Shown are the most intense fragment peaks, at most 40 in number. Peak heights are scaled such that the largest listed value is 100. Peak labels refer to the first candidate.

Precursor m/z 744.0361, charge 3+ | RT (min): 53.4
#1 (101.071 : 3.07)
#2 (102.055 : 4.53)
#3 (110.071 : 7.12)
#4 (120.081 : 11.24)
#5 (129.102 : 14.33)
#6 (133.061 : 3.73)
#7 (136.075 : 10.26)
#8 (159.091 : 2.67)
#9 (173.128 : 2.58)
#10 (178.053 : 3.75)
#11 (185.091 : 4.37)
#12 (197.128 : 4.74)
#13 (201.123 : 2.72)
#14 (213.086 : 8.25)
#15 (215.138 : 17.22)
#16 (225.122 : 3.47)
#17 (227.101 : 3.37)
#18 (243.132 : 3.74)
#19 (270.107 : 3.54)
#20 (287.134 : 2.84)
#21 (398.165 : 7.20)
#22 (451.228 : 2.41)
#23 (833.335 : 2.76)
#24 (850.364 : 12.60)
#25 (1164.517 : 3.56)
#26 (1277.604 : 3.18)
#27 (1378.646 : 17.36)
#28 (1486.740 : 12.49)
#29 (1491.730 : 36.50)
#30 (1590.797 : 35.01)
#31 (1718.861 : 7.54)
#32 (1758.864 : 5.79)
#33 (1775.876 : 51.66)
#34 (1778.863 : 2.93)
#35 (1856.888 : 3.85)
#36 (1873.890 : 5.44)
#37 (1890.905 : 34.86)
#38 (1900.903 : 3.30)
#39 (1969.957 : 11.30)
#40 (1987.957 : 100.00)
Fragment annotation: 1164.517 (y9) | 1277.604 (y10) | 1378.646 (y11) | 1491.730 (y12) | 1590.797 (y13) | 1718.861 (y14) | 1775.876 (y15) | 1890.905 (y16) | 1987.957 (y17) | 243.132 (b2) | 227.101 (y2-H2O) | 1758.864 (y15-NH3) | 1873.890 (y16-NH3) | 1969.957 (y17-H2O) | 225.122 (b2-H2O) | 102.055 (a1) | 215.138 (a2) | 185.091 (internal PD-CO) | 213.086 (internal PD) | 270.107 (internal PDG) | 398.165 (internal PDGQ) | 101.071 (imm. Q) | 120.081 (imm. F)
Best match: ELPDGQVITIGNERFRC[Carbamidomethyl]PE 99%
Modified residues: carbamidomethylation on C17
Elemental formula: C95H152N28O32S
Calculated mass: 2229.0848 Da
Precursor error: +0.7 ppm
Bond coverage: 9 of 18
Neutral mass: 2229.086 Da
Residues whose order the peaks leave open: E1-L2, G11-E19

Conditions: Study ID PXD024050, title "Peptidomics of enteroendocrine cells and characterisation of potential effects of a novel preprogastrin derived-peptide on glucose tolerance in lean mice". Material from Mus musculus was analysed. No protease was added before measurement. Instrument for these spectra: Q Exactive.